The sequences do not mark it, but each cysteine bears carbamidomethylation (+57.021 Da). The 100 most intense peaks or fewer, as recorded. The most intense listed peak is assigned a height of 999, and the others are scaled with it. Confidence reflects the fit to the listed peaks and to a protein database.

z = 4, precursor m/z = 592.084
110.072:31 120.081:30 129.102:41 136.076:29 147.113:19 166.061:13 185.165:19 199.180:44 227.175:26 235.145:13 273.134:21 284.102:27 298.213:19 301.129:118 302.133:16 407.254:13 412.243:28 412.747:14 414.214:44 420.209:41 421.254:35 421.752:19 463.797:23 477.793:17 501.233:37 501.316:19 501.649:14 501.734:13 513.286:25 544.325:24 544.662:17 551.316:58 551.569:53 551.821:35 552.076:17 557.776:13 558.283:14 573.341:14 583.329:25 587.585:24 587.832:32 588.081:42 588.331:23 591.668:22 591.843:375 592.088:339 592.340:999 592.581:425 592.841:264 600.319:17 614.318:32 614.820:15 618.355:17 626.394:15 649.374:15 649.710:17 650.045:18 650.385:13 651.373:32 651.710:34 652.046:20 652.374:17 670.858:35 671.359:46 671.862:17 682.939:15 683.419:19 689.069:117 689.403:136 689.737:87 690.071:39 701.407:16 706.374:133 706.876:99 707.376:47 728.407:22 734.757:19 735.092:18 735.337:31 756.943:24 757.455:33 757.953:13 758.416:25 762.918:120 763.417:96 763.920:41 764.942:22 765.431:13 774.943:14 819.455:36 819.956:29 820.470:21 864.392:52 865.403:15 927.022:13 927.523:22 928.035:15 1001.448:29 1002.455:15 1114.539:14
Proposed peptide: YHIVSKLLALLLHESLDSGEK, almost certain
Calculated monoisotopic mass: 2364.3053 Da
Explained intensity: 54%
Backbone bonds with an ion: 17 of 20
Neutral mass: 2364.307 Da
Explained peaks: 147.113 [y1+] | 420.209 [y4+] | 864.392 [y8+] | 1001.448 [y9+] | 501.233 [y9++] | 1114.539 [y10+] | 557.776 [y10++] | 614.318 [y11++] | 670.858 [y12++] | 706.374 [y13++] | 762.918 [y14++] | 819.455 [y15++] | 927.022 [y17++] | 618.355 [y17+++] | 651.373 [y18+++] | 689.069 [y19+++] | 734.757 [y20+++] | 551.316 [y20++++] | 301.129 [b2+] | 414.214 [b3+] | 513.286 [b4+] | 600.319 [b5+] | 728.407 [b6+] | 421.254 [b7++] | 477.793 [b8++] | 626.394 [b11++] | 682.939 [b12++] | 501.316 [b13+++] | 544.325 [b14+++] | 573.341 [b15+++] | 649.374 [b17+++] | 129.102 [y1-H2O+] | 412.243 [b7-H2O++] | 273.134 [a2+] | 587.585 [p-H2O++++] | 587.832 [p-NH3++++] | 592.088 [p++++] | 199.180 [LL-CO internal] | 227.175 [LL internal] | 298.213 [LLA internal] | 110.072 [imm. H] | 136.076 [imm. Y] | 302.133 [b2+ iso1] | 412.747 [b7-H2O++ iso1] | 421.752 [b7++ iso1] | 501.649 [b13+++ iso1] | 501.734 [y9++ iso1] | 544.662 [b14+++ iso1] | 551.569 [y20++++ iso1] | 551.821 [y20++++ iso2] | 552.076 [y20++++ iso3] | 588.081 [p-NH3++++ iso1] | 588.331 [p-NH3++++ iso2] | 614.820 [y11++ iso1] | 649.710 [b17+++ iso1] | 650.045 [b17+++ iso2] | 650.385 [b17+++ iso3] | 651.710 [y18+++ iso1] | 652.046 [y18+++ iso2] | 652.374 [y18+++ iso3] | 671.359 [y12++ iso1] | 671.862 [y12++ iso2] | 689.403 [y19+++ iso1] | 689.737 [y19+++ iso2] | 690.071 [y19+++ iso3] | 706.876 [y13++ iso1] | 707.376 [y13++ iso2] | 735.092 [y20+++ iso1] | 763.417 [y14++ iso1] | 763.920 [y14++ iso2] | 819.956 [y15++ iso1] | 865.403 [y8+ iso1] | 927.523 [y17++ iso1] | 1002.455 [y9+ iso1]

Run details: Recorded for this sample: run type: standard. The method of fragmentation was HCD. Origin: chemical peptide synthesis.